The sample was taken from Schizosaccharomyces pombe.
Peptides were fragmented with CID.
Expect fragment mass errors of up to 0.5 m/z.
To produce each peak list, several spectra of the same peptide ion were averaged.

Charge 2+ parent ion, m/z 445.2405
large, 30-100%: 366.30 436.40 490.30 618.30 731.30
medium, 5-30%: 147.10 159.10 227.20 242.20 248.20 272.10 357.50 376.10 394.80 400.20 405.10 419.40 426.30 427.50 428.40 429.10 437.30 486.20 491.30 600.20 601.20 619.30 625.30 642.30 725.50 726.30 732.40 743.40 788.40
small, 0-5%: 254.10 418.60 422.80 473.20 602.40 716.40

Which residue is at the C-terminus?
K = lysine.

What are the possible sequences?
TGLQNQTK (secure)

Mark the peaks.
y1: 147.10
y2: 248.20
y3: 376.10
y4: 490.30
y5: 618.30
y6: 731.30
y6++: 366.30
y7: 788.40
y7++: 394.80
b2: 159.10
b3: 272.10
b4: 400.20
b6: 642.30
b7: 743.40
y4-NH3: 473.20
y5-H2O: 600.20
y5-NH3: 601.20
b3-H2O: 254.10
b6-NH3: 625.30
b7-NH3: 726.30
a5: 486.20
precursor-H2O++: 436.40
y4 iso1: 491.30
y5 iso1: 619.30
y6 iso1: 732.40